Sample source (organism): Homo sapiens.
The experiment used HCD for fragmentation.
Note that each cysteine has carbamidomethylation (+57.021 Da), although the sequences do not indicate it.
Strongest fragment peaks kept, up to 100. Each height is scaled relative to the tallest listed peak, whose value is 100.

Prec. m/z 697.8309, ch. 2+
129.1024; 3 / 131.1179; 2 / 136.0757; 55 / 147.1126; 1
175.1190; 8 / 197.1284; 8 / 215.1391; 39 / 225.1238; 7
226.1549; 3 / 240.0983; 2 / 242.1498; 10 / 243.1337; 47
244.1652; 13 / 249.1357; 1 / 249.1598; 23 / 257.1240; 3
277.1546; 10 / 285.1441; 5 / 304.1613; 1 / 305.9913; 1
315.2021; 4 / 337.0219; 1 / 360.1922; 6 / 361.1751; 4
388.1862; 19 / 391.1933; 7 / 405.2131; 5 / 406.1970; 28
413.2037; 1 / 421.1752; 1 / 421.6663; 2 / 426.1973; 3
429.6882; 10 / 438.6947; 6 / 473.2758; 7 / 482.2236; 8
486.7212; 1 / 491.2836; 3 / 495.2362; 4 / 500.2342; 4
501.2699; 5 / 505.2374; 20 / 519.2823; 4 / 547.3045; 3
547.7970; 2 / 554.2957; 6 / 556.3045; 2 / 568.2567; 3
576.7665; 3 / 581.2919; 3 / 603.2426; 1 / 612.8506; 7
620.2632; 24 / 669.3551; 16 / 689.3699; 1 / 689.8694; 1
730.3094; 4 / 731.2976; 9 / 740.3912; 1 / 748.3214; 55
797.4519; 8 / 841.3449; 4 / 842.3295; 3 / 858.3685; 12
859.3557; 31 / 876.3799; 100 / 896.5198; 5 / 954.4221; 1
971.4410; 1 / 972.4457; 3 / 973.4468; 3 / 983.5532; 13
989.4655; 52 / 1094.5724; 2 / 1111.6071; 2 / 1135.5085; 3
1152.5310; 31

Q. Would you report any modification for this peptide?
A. No.

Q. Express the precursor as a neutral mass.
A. Using (m/z − 1.00728) × 2, the mass is 1393.647 Da.

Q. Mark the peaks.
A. {"immonium Y": 136.0757, "y1": 175.1190, "a2": 215.1391, "b2-H2O": 225.1238, "int(IQ)": 242.1498, "b2": 243.1337, "int(LY-CO)": 249.1598, "int(QQ)": 257.1240, "int(LY)": 277.1546, "y2": 304.1613, "b3-H2O": 388.1862, "y3": 391.1933, "int(YIQ)": 405.2131, "b3": 406.1970, "y7-H2O²⁺": 429.6882, "y7²⁺": 438.6947, "y8-NH3²⁺": 486.7212, "a4": 491.2836, "y8²⁺": 495.2362, "b4-H2O": 501.2699, "y4": 505.2374, "b4": 519.2823, "y9-NH3²⁺": 568.2567, "y9²⁺": 576.7665, "y5-NH3": 603.2426, "y5": 620.2632, "y6-H2O": 730.3094, "y6-NH3": 731.2976, "y6": 748.3214, "y7-H2O": 858.3685, "y7-NH3": 859.3557, "y7": 876.3799, "y8-NH3": 972.4457, "y8-NH3+i": 973.4468, "y8": 989.4655, "y9-NH3": 1135.5085, "y9": 1152.5310}

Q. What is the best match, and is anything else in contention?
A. ELYIQQDNSER
Estimated confidence: high

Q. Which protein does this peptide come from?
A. G-patch domain and KOW motifs-containing protein (GPKOW, Q92917), residues 321 to 331.